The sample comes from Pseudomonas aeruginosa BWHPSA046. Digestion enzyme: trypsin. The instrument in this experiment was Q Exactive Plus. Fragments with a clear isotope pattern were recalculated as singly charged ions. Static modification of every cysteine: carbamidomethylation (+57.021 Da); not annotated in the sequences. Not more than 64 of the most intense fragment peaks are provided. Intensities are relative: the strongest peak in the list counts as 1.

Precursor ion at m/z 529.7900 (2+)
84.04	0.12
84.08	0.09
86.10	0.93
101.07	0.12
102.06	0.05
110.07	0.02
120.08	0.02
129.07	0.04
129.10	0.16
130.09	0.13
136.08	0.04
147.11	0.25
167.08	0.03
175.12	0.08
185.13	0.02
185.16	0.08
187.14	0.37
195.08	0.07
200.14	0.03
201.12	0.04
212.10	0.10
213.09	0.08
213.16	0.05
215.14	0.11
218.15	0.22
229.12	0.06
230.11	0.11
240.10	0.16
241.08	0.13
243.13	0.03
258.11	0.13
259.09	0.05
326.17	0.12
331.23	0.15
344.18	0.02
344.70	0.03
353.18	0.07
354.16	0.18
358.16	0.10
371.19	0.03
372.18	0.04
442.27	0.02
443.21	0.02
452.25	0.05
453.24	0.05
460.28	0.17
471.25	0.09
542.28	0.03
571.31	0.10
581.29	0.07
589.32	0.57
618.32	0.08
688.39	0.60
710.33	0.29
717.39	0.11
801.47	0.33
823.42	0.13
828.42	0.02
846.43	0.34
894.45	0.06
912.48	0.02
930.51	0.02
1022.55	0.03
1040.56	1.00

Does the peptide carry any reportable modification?
None.

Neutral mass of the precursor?
(m/z − 1.00728) × 2 = 1057.565 Da.

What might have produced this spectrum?
#1 QEIVEELAK: 90%
#2 QELVEELAK: 5%
The sequence fits with Ile and with Leu.

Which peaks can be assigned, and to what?
immonium E-H2O 84.04
immonium K-NH3 84.08
immonium L/I 86.10
a(1) 101.07
immonium E 102.06
y(1)-H2O 129.10
y(1)-NH3 130.09
y(1) 147.11
int. LA 185.13
int. IV-CO 185.16
y(2)-H2O 200.14
y(2)-NH3 201.12
int. IV 213.16
int. EI-CO 215.14
y(2) 218.15
int. VE 229.12
a(2) 230.11
b(2)-H2O 240.10
b(2)-NH3 241.08
int. EI 243.13
b(2) 258.11
int. EE 259.09
y(3) 331.23
y(6)++ 344.70
b(3)-H2O 353.18
b(3)-NH3 354.16
int. VEE 358.16
b(3) 371.19
int. EEL 372.18
y(4)-H2O 442.27
int. EELA 443.21
b(4)-H2O 452.25
b(4)-NH3 453.24
y(4) 460.28
int. EIVE 471.25
y(5)-H2O 571.31
b(5)-H2O 581.29
y(5) 589.32
y(6) 688.39
b(6)-H2O 710.33
y(7) 801.47
b(7)-H2O 823.42
b(8)-H2O 894.45
y(8) 930.51

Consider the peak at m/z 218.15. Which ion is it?
m/z 218.15 is identified as y(2), representing the last 2 residues (AK), charge 1+.

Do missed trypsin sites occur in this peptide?
There are none.

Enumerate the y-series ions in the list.
y1, y2, y3, y4, y5, y6, y7 and y8.